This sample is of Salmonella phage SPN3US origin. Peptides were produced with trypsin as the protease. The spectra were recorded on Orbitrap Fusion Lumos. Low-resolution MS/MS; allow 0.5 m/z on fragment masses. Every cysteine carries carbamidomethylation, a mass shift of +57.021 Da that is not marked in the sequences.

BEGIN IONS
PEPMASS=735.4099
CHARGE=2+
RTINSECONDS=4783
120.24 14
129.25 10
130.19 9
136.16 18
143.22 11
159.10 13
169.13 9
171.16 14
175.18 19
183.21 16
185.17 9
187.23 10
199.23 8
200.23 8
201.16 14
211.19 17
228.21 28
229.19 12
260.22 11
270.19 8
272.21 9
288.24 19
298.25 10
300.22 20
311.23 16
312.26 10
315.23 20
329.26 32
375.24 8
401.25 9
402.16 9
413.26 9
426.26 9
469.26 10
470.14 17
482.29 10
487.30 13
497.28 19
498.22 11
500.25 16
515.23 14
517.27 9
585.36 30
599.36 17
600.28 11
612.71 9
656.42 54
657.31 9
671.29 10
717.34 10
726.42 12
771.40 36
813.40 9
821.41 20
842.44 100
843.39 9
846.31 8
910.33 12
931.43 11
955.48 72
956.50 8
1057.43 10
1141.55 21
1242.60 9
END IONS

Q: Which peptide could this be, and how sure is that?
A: LNTWIADAPISLR [99%]

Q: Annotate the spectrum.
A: imm W at 159.10; y1 at 175.18; b2-17 at 211.19; b2 at 228.21; y2-18 at 270.19; y2 at 288.24; b3-18 at 311.23; b3 at 329.26; y3 at 375.24; a4 at 487.30; b4-18 at 497.28; b4 at 515.23; y5 at 585.36; y6 at 656.42; y6 isotope at 657.31; precursor-18^2+ at 726.42; y7 at 771.40; y8 at 842.44; y8 isotope at 843.39; y9 at 955.48; y9 isotope at 956.50; y10 at 1141.55; y11 at 1242.60

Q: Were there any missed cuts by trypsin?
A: Missed cleavages: none.

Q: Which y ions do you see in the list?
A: y1, y2, y3, y5, y6, y7, y8, y9, y10 and y11.

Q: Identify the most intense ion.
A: The peak at m/z 842.44 is y8: the last 8 residues (ADAPISLR), charge 1+.

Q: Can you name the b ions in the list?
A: b2, b3 and b4.